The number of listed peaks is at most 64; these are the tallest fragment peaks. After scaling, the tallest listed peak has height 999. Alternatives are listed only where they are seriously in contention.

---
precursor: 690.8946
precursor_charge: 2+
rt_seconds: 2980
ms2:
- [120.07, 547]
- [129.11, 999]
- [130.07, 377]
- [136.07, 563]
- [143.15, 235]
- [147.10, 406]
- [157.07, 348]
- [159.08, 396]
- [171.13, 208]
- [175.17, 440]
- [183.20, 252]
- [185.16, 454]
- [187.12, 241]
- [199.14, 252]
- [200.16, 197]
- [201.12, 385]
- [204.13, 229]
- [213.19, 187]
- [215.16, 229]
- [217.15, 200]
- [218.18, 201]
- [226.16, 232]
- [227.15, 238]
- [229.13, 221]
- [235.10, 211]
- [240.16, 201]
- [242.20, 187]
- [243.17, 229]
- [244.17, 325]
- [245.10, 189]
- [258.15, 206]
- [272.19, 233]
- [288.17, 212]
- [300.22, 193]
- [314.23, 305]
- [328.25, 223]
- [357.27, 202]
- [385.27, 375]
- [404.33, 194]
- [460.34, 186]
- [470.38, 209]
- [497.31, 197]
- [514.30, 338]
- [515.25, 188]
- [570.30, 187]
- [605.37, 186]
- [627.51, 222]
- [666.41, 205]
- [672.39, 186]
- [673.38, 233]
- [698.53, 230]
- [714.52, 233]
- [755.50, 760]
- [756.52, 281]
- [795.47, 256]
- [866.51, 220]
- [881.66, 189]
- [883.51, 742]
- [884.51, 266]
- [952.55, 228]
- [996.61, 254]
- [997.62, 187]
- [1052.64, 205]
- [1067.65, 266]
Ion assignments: 175.17 = y1, 514.30 = y4, 627.51 = y5, 698.53 = y6, 755.50 = y7, 883.51 = y8, 996.61 = y9, 1067.65 = y10, 185.16 = b2, 314.23 = b3, 385.27 = b4, 497.31 = y4-NH3, 866.51 = y8-NH3, 666.41 = b7-NH3, 357.27 = a4, 470.38 = a5, 157.07 = a2 or y1-H2O, 756.52 = y7 isotope, 884.51 = y8 isotope, 997.62 = y9 isotope
Candidate: LAEAIQGALPLER
Estimated probability: 0.99
Alternatives: none found
Calculated mass: 1379.7773 Da | Matched intensity: 36% | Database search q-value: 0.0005 | Protein match: Selenoprotein O (A0A913YGD7) | Precursor neutral mass: 1379.775 Da | Order not fixed by the main ion series: L1-A2, P10-E12

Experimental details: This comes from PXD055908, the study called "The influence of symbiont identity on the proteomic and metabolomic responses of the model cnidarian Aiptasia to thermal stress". Origin (species): Exaiptasia diaphana. Sample conditions: material: host tissue fraction (symbionts removed). Digest: trypsin. Fragmentation by HCD; spectra measured on Orbitrap Fusion Lumos. Low-resolution MS/MS; allow 0.5 m/z on fragment masses.